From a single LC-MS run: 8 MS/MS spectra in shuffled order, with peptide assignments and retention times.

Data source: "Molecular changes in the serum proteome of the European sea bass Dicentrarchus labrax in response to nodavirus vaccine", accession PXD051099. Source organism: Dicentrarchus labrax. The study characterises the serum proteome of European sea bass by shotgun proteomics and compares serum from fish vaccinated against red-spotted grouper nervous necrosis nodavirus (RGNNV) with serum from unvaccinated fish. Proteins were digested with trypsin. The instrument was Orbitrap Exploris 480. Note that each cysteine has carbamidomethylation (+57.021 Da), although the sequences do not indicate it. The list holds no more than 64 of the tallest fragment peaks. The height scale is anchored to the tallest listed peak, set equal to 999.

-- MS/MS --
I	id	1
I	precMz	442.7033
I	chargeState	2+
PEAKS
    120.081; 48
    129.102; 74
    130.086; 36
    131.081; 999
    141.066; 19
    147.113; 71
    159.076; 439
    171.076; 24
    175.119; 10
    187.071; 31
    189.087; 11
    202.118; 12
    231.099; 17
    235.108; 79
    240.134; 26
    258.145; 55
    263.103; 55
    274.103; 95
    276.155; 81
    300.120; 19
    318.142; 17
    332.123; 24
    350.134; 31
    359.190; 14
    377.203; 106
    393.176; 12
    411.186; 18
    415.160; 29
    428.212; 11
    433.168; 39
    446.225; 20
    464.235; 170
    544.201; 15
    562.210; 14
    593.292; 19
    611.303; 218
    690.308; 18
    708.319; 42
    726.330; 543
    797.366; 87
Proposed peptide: SADFSTEK
Confidence in the match: 0.99
Alternatives: none
Peak identities: 120.081 [F immonium], 129.102 [y1-H2O+], 130.086 [y1-NH3+], 131.081 [a2+], 141.066 [b2-H2O+], 147.113 [y1+], 159.076 [b2+], 171.076 [internal-ST-H2O], 187.071 [internal-AD], 189.087 [internal-ST], 231.099 [internal-TE], 235.108 [internal-FS], 258.145 [y2-H2O+], 263.103 [internal-DF], 274.103 [b3+], 276.155 [y2+], 332.123 [internal-DFS-H2O], 350.134 [internal-DFS], 359.190 [y3-H2O+], 377.203 [y3+], 446.225 [y4-H2O+], 464.235 [y4+], 593.292 [y5-H2O+], 611.303 [y5+], 708.319 [y6-H2O+], 726.330 [y6+], 797.366 [y7+]
tR = 18.3 min

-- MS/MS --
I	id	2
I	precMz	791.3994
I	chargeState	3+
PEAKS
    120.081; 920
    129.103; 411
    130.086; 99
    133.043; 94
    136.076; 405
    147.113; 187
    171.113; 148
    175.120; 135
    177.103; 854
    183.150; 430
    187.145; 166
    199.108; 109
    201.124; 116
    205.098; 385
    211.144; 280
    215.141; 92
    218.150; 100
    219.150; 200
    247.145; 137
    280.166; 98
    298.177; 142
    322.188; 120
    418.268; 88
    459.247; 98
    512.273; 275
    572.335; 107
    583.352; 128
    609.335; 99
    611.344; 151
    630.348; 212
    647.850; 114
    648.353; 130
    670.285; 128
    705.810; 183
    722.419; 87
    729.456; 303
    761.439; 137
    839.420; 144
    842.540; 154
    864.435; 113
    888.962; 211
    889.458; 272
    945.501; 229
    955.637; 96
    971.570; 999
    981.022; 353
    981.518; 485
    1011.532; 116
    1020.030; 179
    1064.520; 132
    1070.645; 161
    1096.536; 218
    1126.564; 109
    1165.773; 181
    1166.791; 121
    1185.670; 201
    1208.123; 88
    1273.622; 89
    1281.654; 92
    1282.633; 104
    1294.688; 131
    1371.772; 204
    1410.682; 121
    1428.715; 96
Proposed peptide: GFEPTIDALFGKN[Deamidated]GFFPDTVAK
Confidence in the match: 0.99
Alternatives: none
Peak identities: 120.081 [F immonium], 129.103 [y1-H2O+], 130.086 [y1-NH3+], 147.113 [y1+], 177.103 [a2+], 201.124 [y2-NH3+], 205.098 [b2+], 218.150 [y2+], 418.268 [y4+], 611.344 [internal-PTIDAL], 630.348 [y6+], 864.435 [y16++], 981.518 [y9+], 1020.030 [y19++], 1096.536 [y10+], 1281.654 [y12+], 1428.715 [y13+]
tR = 98.9 min

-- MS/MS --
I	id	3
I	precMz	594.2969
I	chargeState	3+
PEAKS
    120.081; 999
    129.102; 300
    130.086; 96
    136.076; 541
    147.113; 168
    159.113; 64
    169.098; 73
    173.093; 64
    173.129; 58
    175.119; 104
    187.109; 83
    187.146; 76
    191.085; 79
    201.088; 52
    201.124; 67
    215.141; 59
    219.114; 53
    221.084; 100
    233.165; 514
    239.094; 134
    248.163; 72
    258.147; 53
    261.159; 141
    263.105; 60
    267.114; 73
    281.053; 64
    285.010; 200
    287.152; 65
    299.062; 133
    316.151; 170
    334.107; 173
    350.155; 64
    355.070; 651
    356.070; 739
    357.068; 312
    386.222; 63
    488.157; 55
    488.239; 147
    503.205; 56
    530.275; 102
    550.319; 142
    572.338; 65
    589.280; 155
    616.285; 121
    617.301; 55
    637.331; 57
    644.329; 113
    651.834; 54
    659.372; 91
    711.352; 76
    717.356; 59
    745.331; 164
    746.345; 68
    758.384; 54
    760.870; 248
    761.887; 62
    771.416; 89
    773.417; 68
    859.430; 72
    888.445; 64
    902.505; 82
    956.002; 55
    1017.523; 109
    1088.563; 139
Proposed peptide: FLSMDVADN[Deamidated]KSPVQTK
Confidence in the match: 0.98
Alternatives: none
Peak identities: 120.081 [F immonium], 129.102 [y1-H2O+], 130.086 [y1-NH3+], 147.113 [y1+], 233.165 [a2+], 248.163 [y2+], 261.159 [b2+], 334.107 [internal-SMD], 572.338 [y5+], 651.834 [y12++], 659.372 [y6+], 717.356 [y13++], 746.345 [b7-H2O+], 760.870 [y14++], 902.505 [y8+], 1017.523 [y9+], 1088.563 [y10+]
tR = 50.6 min

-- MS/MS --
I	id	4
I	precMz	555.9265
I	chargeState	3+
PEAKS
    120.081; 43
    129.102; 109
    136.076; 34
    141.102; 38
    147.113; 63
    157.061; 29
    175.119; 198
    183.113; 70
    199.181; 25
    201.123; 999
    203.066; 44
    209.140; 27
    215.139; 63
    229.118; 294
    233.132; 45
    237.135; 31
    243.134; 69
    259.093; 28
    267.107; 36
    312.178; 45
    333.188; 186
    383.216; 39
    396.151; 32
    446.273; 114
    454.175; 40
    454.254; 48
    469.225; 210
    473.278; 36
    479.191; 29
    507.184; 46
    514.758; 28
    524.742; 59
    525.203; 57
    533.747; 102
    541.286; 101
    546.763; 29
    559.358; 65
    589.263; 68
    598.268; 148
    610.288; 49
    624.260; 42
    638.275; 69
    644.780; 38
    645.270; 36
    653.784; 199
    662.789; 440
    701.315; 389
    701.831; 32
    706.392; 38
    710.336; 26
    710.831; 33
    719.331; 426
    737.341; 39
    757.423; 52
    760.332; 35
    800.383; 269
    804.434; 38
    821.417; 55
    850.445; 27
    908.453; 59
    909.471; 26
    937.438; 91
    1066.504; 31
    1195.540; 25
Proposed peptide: DLIEEEHVCSAAHR
Confidence in the match: 0.99
Alternatives: none
Peak identities: 175.119 [y1+], 201.123 [a2+], 209.140 [internal-HV-CO], 215.139 [internal-IE-CO], 229.118 [b2+], 237.135 [internal-HV], 243.134 [internal-IE], 259.093 [internal-EE], 267.107 [internal-EH], 312.178 [y2+], 383.216 [y3+], 396.151 [internal-EEH], 454.254 [y4+], 469.225 [y8++], 524.742 [y9-H2O++], 533.747 [y9++], 541.286 [y5+], 589.263 [y10-H2O++], 598.268 [y10++], 653.784 [y11-H2O++], 662.789 [y11++], 701.315 [y6+], 719.331 [y12++], 800.383 [y7+], 937.438 [y8+]
tR = 32.8 min

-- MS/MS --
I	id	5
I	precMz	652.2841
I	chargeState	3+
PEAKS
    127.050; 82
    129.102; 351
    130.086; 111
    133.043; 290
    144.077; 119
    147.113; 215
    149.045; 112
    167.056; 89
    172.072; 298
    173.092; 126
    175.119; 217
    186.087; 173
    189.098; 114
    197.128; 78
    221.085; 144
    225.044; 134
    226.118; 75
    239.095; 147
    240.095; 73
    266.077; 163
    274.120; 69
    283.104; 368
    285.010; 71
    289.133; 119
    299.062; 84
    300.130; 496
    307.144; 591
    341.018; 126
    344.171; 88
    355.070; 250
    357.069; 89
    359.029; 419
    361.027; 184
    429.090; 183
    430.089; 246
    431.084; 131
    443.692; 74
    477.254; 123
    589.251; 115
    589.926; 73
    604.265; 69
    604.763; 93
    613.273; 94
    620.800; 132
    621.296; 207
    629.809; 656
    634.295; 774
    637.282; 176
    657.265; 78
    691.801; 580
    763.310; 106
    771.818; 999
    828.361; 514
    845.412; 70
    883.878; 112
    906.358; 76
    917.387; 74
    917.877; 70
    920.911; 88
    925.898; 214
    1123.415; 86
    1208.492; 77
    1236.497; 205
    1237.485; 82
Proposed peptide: NGQICN[Deamidated]GRGTCVCGICK
Confidence in the match: 0.98
Alternatives: none
Peak identities: 129.102 [y1-H2O+], 130.086 [y1-NH3+], 133.043 [C(cam) immonium], 144.077 [a2+], 147.113 [y1+], 172.072 [b2+], 186.087 [internal-GQ], 274.120 [internal-IC], 283.104 [b3-NH3+], 289.133 [y2-H2O+], 300.130 [b3+], 307.144 [y2+], 477.254 [y4+], 634.295 [y11++], 637.282 [y5+], 691.801 [y12++], 763.310 [y13-NH3++], 771.818 [y13++], 828.361 [y14++], 883.878 [y15-NH3++], 920.911 [y16++]
tR = 28.8 min

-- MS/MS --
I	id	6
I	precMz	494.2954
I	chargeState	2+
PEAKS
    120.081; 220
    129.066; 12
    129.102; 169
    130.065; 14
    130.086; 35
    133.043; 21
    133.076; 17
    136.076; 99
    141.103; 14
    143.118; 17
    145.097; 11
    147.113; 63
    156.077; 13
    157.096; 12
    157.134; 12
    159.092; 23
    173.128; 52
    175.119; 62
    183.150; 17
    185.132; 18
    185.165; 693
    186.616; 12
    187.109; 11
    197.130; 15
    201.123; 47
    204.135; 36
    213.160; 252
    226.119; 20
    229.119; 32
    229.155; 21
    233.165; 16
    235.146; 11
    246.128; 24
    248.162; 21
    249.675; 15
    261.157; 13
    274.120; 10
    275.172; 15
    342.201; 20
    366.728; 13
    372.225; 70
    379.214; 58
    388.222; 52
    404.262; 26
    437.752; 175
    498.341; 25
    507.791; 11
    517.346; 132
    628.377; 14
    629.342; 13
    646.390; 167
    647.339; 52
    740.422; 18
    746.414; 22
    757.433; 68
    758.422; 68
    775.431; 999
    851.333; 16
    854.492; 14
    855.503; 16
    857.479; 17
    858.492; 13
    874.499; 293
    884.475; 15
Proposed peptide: IVEELRTK
Confidence in the match: 0.99
Alternatives: none
Peak identities: 129.102 [y1-H2O+], 130.086 [y1-NH3+], 147.113 [y1+], 185.165 [a2+], 201.123 [internal-VE-CO], 213.160 [b2+], 229.119 [internal-VE], 248.162 [y2+], 342.201 [b3+], 379.214 [y6-H2O++], 388.222 [y6++], 404.262 [y3+], 437.752 [y7++], 517.346 [y4+], 628.377 [y5-H2O+], 646.390 [y5+], 740.422 [b6+], 775.431 [y6+], 857.479 [y7-NH3+], 874.499 [y7+]
tR = 52.6 min

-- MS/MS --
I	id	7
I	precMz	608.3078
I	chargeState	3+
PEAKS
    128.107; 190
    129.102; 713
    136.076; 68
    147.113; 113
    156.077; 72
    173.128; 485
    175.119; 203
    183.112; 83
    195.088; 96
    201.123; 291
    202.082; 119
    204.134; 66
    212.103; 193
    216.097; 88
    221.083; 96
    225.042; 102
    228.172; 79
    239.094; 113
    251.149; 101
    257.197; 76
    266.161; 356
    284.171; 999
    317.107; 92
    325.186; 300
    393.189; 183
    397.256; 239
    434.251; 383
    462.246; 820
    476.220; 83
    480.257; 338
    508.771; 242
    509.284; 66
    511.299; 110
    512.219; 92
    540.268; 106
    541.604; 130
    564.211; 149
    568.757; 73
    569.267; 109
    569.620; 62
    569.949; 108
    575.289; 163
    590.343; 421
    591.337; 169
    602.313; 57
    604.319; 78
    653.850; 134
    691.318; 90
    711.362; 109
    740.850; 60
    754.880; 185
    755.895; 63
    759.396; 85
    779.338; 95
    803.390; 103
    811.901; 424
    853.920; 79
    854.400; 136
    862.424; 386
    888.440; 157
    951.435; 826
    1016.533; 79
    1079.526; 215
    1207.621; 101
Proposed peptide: VTNSDVKKPYNCLER
Confidence in the match: 0.99
Alternatives: none
Peak identities: 136.076 [Y immonium], 173.128 [a2+], 175.119 [y1+], 183.112 [b2-H2O+], 201.123 [b2+], 317.107 [internal-NSD], 476.220 [y7++], 540.268 [y8++], 541.604 [y13+++], 575.289 [y14+++], 604.319 [y9++], 653.850 [y10++], 691.318 [y5+], 711.362 [y11++], 754.880 [y12++], 803.390 [y13-NH3++], 811.901 [y13++], 862.424 [y14++], 951.435 [y7+], 1079.526 [y8+], 1207.621 [y9+]
tR = 27.0 min

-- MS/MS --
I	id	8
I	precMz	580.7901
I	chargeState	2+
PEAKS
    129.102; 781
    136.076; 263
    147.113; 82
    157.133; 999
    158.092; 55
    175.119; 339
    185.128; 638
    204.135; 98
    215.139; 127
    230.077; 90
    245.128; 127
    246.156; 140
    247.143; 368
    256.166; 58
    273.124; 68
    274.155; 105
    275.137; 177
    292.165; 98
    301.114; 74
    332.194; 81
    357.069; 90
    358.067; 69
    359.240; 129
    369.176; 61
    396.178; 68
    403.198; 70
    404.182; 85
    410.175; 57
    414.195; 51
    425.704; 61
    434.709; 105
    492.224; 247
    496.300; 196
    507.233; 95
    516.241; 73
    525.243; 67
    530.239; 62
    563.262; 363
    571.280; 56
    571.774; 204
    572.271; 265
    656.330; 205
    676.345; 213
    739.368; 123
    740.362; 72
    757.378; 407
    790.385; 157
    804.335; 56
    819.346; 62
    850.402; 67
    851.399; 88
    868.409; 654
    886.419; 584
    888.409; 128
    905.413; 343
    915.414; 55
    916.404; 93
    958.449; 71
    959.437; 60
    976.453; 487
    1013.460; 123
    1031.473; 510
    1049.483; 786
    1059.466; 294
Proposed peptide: ALAN[Deamidated]NLACQGK
Confidence in the match: 0.95
Alternatives: none
Peak identities: 129.102 [y1-H2O+], 147.113 [y1+], 157.133 [a2+], 185.128 [b2+], 204.135 [y2+], 256.166 [b3+], 301.114 [internal-AN[Deamidated]N], 332.194 [y3+], 414.195 [internal-LAN[Deamidated]N], 492.224 [y4+], 563.262 [y5+], 676.345 [y6+], 790.385 [y7+], 905.413 [y8+], 976.453 [y9+]
tR = 26.2 min